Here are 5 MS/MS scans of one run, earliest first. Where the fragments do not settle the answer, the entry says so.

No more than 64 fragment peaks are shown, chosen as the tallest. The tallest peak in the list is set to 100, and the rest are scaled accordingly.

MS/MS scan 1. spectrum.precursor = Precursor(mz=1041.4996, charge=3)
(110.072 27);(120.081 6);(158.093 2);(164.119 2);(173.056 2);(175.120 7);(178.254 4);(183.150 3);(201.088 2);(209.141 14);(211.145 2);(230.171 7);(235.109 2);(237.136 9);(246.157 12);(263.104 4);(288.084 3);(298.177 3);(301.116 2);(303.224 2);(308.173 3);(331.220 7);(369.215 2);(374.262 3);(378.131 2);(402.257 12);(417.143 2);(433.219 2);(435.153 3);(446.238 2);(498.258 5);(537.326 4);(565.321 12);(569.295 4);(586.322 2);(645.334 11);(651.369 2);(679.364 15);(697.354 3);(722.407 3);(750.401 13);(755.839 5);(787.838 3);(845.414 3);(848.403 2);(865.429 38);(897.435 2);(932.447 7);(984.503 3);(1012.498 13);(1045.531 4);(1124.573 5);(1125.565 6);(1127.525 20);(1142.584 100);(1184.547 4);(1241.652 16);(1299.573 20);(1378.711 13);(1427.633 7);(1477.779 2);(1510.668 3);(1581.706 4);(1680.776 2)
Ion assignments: y1 at 175.120, y2 at 246.157, y4 at 446.238, y6 at 645.334, y8 at 845.414, y9 at 932.447, y10 at 1045.531, y11 at 1142.584, y12 at 1241.652, y13 at 1378.711, y14 at 1477.779, b1 at 331.220, b2 at 402.257, b3 at 565.321, b4 at 679.364, b5 at 750.401, b6 at 865.429, b7 at 1012.498, b8 at 1127.525, b9 at 1184.547, b10 at 1299.573, b11 at 1427.633, y1-NH3 at 158.093, y11-H2O at 1124.573, y11-NH3 at 1125.565, b6-NH3 at 848.403, b12-CH4SO at 1510.668, b13-CH4SO at 1581.706, b14-CH4SO at 1680.776, a1 at 303.224, a2 at 374.262, a3 at 537.326, a4 at 651.369, a5 at 722.407, a7 at 984.503, DG internal at 173.056, PL-CO internal at 183.150, AE internal at 201.088, VH-CO internal at 209.141, PL internal at 211.145, AY internal at 235.109, VH internal at 237.136, DF internal at 263.104, DGD internal at 288.084, PLS internal at 298.177, NAD internal at 301.116, AVH internal at 308.173, PLSA internal at 369.215, DFD internal at 378.131, DFDG internal at 435.153, PLSAE internal at 498.258, PLSAEA internal at 569.295, imm(H) at 110.072, imm(F) at 120.081, whole tag at 230.171
Leading candidate: [TMT6plex]-TAYNADFDGDQM[Oxidation]AVHVPLSAEAQAEAR
Estimated confidence: high
Other candidates: nothing close
PTMs: a TMT 6/10/11-plex tag on the N-terminus and oxidation on M12
Molecular formula: C130[13C]4H205N36[15N]O47S
Calculated mass: 3121.4614 Da
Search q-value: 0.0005
Termini: one end was not made by the enzyme

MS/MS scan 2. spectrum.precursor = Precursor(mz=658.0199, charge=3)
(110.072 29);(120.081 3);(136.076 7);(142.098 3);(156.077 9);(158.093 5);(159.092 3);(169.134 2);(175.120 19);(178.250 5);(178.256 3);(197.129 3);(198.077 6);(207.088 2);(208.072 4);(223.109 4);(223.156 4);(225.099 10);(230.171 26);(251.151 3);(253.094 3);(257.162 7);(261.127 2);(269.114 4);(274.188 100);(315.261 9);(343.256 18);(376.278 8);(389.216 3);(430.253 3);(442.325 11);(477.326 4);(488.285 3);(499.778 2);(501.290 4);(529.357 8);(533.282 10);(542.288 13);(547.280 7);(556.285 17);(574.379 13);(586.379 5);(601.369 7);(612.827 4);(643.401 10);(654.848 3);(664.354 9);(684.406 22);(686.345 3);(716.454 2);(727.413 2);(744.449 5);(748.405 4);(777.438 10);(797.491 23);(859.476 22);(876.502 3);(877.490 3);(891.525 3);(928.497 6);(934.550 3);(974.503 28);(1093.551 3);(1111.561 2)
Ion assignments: y1 at 175.120, y2 at 274.188, y3 at 389.216, y4 at 488.285, y5 at 601.369, y6 at 748.405, y8(2+) at 499.778, b1 at 343.256, b2 at 442.325, b3 at 529.357, b4 at 586.379, b5 at 643.401, b6 at 744.449, b7 at 859.476, b8 at 974.503, b9 at 1111.561, b9(2+) at 556.285, b10(2+) at 612.827, b11(2+) at 686.345, y1-NH3 at 158.093, y2-NH3 at 257.162, y6-CH4SO at 684.406, y7-CH4SO at 797.491, y8-CH4SO at 934.550, b9-H2O at 1093.551, b9-H2O(2+) at 547.280, a1 at 315.261, a6 at 716.454, HL-CO internal at 223.156, N[Deamidated]H-CO internal at 225.099, HL internal at 251.151, N[Deamidated]H internal at 253.094, LM[Oxidation] internal at 261.127, imm(H) at 110.072, whole tag at 230.171
Leading candidate: [TMT6plex]-IVSGGTDN[Deamidated]HLM[Oxidation]LVDVR
Estimated confidence: high
Other candidates: nothing close
PTMs: a TMT 6/10/11-plex tag on the N-terminus, deamidation on N8 and oxidation on M11
Molecular formula: C81[13C]4H143N22[15N]O28S
Calculated mass: 1971.0298 Da
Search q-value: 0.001

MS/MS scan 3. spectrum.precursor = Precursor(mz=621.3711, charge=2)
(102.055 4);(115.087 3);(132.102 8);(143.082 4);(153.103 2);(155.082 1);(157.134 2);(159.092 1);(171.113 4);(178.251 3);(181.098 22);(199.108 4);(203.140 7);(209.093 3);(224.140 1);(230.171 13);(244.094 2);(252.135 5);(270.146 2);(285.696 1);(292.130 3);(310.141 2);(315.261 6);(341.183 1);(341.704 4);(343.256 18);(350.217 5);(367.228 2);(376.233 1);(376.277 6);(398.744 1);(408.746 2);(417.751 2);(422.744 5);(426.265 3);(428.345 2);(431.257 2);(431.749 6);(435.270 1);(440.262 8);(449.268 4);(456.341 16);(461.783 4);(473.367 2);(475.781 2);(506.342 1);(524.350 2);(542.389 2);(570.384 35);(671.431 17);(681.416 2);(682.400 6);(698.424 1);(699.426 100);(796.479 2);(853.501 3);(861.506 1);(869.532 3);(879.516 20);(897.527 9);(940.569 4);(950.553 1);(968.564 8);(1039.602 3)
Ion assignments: y1 at 132.102, y2 at 203.140, b1 at 343.256, b2 at 456.341, b3 at 570.384, b4 at 699.426, b5 at 796.479, b6 at 897.527, b7 at 968.564, b8 at 1039.602, b4-H2O at 681.416, b4-NH3 at 682.400, b6-H2O at 879.516, b7-H2O at 950.553, a1 at 315.261, a2 at 428.345, a3 at 542.389, a4 at 671.431, a6 at 869.532, a7 at 940.569, AA-CO internal at 115.087, AA internal at 143.082, PT-CO internal at 171.113, PT-H2O internal at 181.098, PT internal at 199.108, NE internal at 244.094, PTA-H2O internal at 252.135, PTA internal at 270.146, PTAA internal at 341.183, imm(E) at 102.055, whole tag at 230.171
Leading candidate: [TMT6plex]-IINEPTAAAL
Estimated confidence: high
Other candidates: nothing close
PTMs: a TMT 6/10/11-plex tag on the N-terminus
Molecular formula: C53[13C]4H97N12[15N]O17
Calculated mass: 1240.7230 Da
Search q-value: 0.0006
Termini: one end was not made by the enzyme

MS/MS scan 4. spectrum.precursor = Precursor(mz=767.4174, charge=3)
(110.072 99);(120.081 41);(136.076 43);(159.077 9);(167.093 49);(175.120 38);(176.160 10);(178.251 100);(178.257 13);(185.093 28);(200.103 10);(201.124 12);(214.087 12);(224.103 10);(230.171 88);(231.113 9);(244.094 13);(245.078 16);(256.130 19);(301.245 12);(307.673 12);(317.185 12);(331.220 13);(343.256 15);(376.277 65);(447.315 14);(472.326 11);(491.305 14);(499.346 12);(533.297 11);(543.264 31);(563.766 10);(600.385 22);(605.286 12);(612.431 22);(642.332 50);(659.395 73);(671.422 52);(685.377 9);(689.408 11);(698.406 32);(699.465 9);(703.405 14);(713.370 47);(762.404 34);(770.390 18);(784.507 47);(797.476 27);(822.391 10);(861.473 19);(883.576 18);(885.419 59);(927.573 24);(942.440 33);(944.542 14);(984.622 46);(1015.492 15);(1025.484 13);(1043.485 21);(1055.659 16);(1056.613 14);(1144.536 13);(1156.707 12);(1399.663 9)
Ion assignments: y1 at 175.120, y4 at 472.326, y5 at 600.385, y6 at 671.422, y7 at 784.507, y8 at 883.576, y9 at 984.622, y10 at 1055.659, y11 at 1156.707, b1 at 331.220, b3 at 543.264, b4 at 642.332, b5 at 713.370, b6 at 770.390, b7 at 885.419, b8 at 942.440, b9 at 1043.485, b10 at 1144.536, b9-H2O at 1025.484, b13-H2O at 1399.663, a5 at 685.377, a9 at 1015.492, AGD internal at 244.094, whole tag at 230.171
Leading candidate: [TMT6plex]-TN[Ammonia-loss]DVAGDGTTTATVLAQAIIR
Estimated confidence: medium
Other candidates: nothing close

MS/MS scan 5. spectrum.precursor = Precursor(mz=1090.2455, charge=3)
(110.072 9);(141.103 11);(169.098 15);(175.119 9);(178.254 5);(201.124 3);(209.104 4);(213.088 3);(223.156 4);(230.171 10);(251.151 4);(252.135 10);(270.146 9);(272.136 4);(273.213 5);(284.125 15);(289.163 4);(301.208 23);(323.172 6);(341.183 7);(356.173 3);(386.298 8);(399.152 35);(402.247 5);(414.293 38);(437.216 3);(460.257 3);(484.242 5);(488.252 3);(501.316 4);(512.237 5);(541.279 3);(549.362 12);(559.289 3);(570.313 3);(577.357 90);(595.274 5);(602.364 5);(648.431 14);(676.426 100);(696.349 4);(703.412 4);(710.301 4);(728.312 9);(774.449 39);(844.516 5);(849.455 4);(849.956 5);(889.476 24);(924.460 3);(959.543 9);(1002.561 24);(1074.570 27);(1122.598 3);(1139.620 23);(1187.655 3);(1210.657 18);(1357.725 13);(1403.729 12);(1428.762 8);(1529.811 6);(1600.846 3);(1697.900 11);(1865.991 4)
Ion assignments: y1 at 175.119, y2 at 289.163, y3 at 402.247, y4 at 501.316, y5 at 602.364, y6 at 703.412, y7 at 774.449, y8 at 889.476, y9 at 1002.561, y10 at 1139.620, y10(2+) at 570.313, y11 at 1210.657, y12 at 1357.725, y13 at 1428.762, y14 at 1529.811, y15 at 1600.846, y16 at 1697.900, y16(2+) at 849.455, y18 at 1865.991, b1 at 301.208, b2 at 414.293, b3 at 577.357, b4 at 676.426, b6 at 844.516, b7 at 959.543, b8 at 1074.570, b9 at 1187.655, b11 at 1403.729, y2-NH3 at 272.136, y10-NH3 at 1122.598, a1 at 273.213, a2 at 386.298, a3 at 549.362, a4 at 648.431, PA-CO internal at 141.103, PA internal at 169.098, TV internal at 201.124, AH internal at 209.104, DP internal at 213.088, HL-CO internal at 223.156, HL internal at 251.151, PAT-H2O internal at 252.135, PAT internal at 270.146, PAD internal at 284.125, APAT internal at 341.183, FAH internal at 356.173, PADD internal at 399.152, AHLD internal at 437.216, PATAF internal at 488.252, PADDL internal at 512.237, PATAFA internal at 559.289, imm(H) at 110.072, whole tag at 230.171, y16(2+) isotope at 849.956
Leading candidate: [TMT6plex]-AIYVPADDLTDPAPATAFAHLDATTVLNR
Estimated confidence: high
Other candidates: nothing close
PTMs: a TMT 6/10/11-plex tag on the N-terminus
Molecular formula: C144[13C]4H231N36[15N]O46
Calculated mass: 3267.6978 Da
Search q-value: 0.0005
Termini: one end was not made by the enzyme

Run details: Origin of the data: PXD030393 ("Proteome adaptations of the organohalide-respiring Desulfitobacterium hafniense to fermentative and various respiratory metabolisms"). Species of origin: Desulfitobacterium hafniense DCB-2. Conditions of this sample: strain: DCB-2; material: cells; extract: OFF-Gel peptide fraction; fraction: 01. Protease: trypsin. Instrument used: Orbitrap Fusion Lumos. Fragmentation used: HCD.